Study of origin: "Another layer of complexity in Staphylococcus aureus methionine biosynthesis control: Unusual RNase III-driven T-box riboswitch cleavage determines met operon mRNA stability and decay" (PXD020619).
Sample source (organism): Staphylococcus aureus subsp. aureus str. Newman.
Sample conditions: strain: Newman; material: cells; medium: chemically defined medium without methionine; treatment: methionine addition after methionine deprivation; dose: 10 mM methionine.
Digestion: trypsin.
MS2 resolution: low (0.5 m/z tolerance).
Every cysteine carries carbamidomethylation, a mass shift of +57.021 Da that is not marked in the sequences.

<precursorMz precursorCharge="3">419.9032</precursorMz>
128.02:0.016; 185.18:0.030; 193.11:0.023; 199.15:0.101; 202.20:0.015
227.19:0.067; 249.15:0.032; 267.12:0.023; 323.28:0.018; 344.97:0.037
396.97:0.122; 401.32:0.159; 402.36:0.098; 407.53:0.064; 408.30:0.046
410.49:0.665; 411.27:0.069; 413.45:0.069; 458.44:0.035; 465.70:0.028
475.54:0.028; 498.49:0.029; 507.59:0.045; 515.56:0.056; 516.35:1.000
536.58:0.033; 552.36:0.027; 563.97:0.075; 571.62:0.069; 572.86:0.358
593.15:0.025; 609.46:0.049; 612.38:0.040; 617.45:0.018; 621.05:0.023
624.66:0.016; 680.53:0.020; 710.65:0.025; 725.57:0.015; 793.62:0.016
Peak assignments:
y(4): 552.36
y(6)^2 +LQ: 396.97
y(7)^2 +H: 465.70
y(8)^2 +T: 516.35
y(9)^2 +I: 572.86
b(2) +II: 227.19
a(2): 199.15
Ranked matches:
1. IITHLQQYNK | good
Modified residues: none; Chemical formula: C57H92N16O16; Precursor mass error: +0.0 ppm; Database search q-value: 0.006; Protein's organism: Staphylococcus aureus; Order not fixed by the main ion series: L5-Q6, Q7-K10